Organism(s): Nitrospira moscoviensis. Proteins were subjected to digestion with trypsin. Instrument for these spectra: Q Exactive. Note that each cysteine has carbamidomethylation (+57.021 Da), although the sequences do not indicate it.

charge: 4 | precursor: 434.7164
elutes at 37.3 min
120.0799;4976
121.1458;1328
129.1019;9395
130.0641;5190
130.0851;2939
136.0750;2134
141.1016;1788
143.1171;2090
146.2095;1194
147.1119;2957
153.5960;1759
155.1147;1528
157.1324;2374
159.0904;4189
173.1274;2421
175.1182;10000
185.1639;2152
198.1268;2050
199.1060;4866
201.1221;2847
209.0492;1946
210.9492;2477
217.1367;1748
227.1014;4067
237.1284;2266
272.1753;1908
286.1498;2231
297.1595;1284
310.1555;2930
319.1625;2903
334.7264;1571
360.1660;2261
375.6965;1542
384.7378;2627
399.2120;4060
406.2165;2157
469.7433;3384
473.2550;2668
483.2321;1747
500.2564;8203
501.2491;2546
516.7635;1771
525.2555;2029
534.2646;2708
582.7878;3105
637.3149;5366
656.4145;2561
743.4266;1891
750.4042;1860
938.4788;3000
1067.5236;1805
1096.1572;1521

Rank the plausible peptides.
GGSWLAPETSLHTSHR (99%)

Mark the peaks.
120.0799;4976 ?
121.1458;1328 ?
129.1019;9395 ?
130.0641;5190 ?
130.0851;2939 ?
136.0750;2134 ?
141.1016;1788 ?
143.1171;2090 ?
146.2095;1194 ?
147.1119;2957 ?
153.5960;1759 ?
155.1147;1528 ?
157.1324;2374 ?
159.0904;4189 immonium W
173.1274;2421 SL-CO internal
175.1182;10000 y1
185.1639;2152 ?
198.1268;2050 ?
199.1060;4866 PE-CO internal
201.1221;2847 SL internal
209.0492;1946 ?
210.9492;2477 ?
217.1367;1748 ?
227.1014;4067 PE internal
237.1284;2266 ?
272.1753;1908 ?
286.1498;2231 ?
297.1595;1284 ?
310.1555;2930 y5-H2O(2+)
319.1625;2903 y5(2+)
334.7264;1571 ?
360.1660;2261 ?
375.6965;1542 y6(2+)
384.7378;2627 ?
399.2120;4060 y3
406.2165;2157 ?
469.7433;3384 y8(2+)
473.2550;2668 ?
483.2321;1747 b5-H2O
500.2564;8203 y4
501.2491;2546 b5
516.7635;1771 ?
525.2555;2029 y9-H2O(2+)
534.2646;2708 y9(2+)
582.7878;3105 y10(2+)
637.3149;5366 y5
656.4145;2561 ?
743.4266;1891 ?
750.4042;1860 y6
938.4788;3000 y8
1067.5236;1805 y9
1096.1572;1521 ?

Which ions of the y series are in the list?
y1, y3, y4, y5, y6, y8, y9 and y10.

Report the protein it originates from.
Sulfatase-modifying factor enzyme-like domain-containing protein (NITMOv2_0132, A0A0K2G7I8), residues 223 to 238.

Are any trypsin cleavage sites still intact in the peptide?
No site was missed.